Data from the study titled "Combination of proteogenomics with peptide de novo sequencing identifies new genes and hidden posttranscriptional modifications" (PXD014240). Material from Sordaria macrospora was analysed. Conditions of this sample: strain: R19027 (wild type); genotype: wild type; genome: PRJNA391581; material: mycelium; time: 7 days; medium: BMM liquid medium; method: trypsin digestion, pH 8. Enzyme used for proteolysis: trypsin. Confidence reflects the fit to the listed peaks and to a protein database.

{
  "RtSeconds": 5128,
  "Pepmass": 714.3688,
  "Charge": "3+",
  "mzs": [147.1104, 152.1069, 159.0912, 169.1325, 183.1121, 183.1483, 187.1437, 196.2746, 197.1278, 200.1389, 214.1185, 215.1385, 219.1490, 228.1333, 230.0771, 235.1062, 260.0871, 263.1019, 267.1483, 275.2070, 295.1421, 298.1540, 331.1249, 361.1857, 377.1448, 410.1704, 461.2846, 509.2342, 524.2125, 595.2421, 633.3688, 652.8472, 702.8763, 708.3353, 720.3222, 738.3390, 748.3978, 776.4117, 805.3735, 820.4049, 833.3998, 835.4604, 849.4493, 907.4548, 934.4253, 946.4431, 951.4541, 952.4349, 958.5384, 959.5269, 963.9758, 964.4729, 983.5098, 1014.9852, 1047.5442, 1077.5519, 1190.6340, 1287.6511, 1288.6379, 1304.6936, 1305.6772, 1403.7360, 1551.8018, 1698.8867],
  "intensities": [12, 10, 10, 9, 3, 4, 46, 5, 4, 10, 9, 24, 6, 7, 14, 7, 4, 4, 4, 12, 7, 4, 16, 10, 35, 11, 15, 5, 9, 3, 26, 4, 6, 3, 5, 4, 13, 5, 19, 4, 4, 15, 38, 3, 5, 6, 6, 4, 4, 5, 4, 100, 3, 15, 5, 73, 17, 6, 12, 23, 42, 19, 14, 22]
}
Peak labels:
y1: 147.1104
y2: 275.2070
y3: 461.2846
y5: 633.3688
y6: 748.3978
y7: 849.4493
y8: 964.4729
y9: 1077.5519
y10: 1190.6340
y11: 1304.6936
y11++: 652.8472
y12: 1403.7360
y16++: 963.9758
b2: 215.1385
b6: 738.3390
b8: 951.4541
y11-NH3: 1287.6511
b2-H2O: 197.1278
b6-H2O: 720.3222
b8-NH3: 934.4253
a2: 187.1437
internal NL-CO: 200.1389
internal VN: 214.1185
internal NL: 228.1333
internal ND: 230.0771
internal DF-CO: 235.1062
internal DF: 263.1019
internal FF-CO: 267.1483
internal FF: 295.1421
internal TND: 331.1249
internal FVN: 361.1857
internal NDF: 377.1448
internal DFF: 410.1704
internal DFFV: 509.2342
internal NDFF: 524.2125
immonium W: 159.0912
Sequence: LTNDFFVNLLDTN(deam)TAWKK
Confidence: near certain, 99%
Modifications: deamidation on N13
Chemical formula: C99H149N23O30
Precursor mass error: +0.2 ppm
Matched intensity: 72%
Bonds covered: 12 of 17
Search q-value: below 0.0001
Protein: Catalase-peroxidase (katG, A0A8S8ZXI8)
Residues: 617-634
Protein's organism: Sordaria macrospora
Residues the ladder does not order: L1-T2, N3-F6, T14-A15